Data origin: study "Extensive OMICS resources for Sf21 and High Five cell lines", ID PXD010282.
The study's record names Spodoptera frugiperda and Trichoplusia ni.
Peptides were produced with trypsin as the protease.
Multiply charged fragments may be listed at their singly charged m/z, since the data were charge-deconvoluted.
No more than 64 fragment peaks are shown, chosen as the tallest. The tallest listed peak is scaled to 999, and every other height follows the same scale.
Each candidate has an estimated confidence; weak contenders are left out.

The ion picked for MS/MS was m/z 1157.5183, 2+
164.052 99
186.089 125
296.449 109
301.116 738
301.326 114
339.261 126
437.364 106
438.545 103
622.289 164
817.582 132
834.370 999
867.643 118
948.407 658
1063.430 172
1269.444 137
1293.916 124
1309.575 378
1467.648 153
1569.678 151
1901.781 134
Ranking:
1) ANDINFATSAFVDNPDTDC(cam)VK [0.90]
Formula: C98H148N26O37S; Calculated mass: 2313.0219 Da; Mass error: +0.0 ppm; Matched intensity: 70%; Bond coverage: 8 of 20; Taxon: Trichoplusia ni; Observed mass: 2313.022 Da
Explained peaks: 186.089 is b2; 301.116 is b3; 622.289 is y5; 834.370 is y7; 948.407 is y8; 1063.430 is y9; 1309.575 is y11; 1467.648 is y13